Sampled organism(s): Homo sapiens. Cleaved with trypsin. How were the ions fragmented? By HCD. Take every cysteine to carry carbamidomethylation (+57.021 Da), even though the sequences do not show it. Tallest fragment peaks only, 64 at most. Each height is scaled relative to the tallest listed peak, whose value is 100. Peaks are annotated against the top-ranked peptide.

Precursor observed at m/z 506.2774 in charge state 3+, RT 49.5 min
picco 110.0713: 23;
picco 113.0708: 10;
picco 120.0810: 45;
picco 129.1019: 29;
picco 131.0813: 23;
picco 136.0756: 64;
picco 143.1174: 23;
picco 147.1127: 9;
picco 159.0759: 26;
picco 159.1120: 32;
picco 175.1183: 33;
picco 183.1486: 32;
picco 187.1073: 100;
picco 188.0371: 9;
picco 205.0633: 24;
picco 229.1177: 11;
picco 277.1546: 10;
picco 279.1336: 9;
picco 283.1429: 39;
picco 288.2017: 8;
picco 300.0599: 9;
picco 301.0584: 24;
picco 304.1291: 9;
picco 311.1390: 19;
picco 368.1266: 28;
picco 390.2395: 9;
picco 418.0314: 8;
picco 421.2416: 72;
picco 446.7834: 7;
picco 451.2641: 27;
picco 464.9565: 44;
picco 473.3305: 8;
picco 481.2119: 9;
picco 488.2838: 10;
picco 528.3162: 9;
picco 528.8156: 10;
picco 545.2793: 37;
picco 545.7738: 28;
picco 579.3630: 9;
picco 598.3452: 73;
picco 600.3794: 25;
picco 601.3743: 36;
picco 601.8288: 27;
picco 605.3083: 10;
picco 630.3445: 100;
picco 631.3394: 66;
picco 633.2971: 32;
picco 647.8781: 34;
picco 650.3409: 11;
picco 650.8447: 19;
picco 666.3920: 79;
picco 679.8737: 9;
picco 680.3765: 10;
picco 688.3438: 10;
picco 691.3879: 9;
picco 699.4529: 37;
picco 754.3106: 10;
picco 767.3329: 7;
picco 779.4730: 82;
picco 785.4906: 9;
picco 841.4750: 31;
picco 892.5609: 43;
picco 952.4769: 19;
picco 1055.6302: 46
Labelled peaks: [(175.1183, "y1+ +R"), (288.2017, "y2+ +I"), (451.2641, "y3+ +Y"), (579.3630, "y4+ +K"), (666.3920, "y5+ +S"), (779.4730, "y6+ +I"), (390.2395, "y6++"), (892.5609, "y7+ +L"), (446.7834, "y7++"), (1055.6302, "y8+ +Y"), (528.3162, "y8++"), (601.8288, "y9++ +M[Oxidation]"), (630.3445, "y10++ +G"), (679.8737, "y11++ +V"), (159.0759, "b2+ +AS"), (598.3452, "y10-CH4SO++"), (647.8781, "y11-CH4SO++"), (131.0813, "a2+"), (304.1291, "internal VGM[Oxidation]"), (368.1266, "internal GM[Oxidation]Y"), (481.2119, "internal GM[Oxidation]YL"), (136.0756, "immonium Y"), (528.8156, "y8++ isotope"), (680.3765, "y11++ isotope")]
Possible sequences: {"ASVGM[Oxidation]YLISKYIR": "99%"}
Modifications: oxidation on M5
Formula: C69H113N17O19S
Calculated monoisotopic mass: 1515.8119 Da
Cleavages seen: 11 of 12
From protein: Asparagine synthetase [glutamine-hydrolyzing] (ASNS, P08243)
Position in protein: 341-353
Organism: Homo sapiens
Observed mass: 1515.810 Da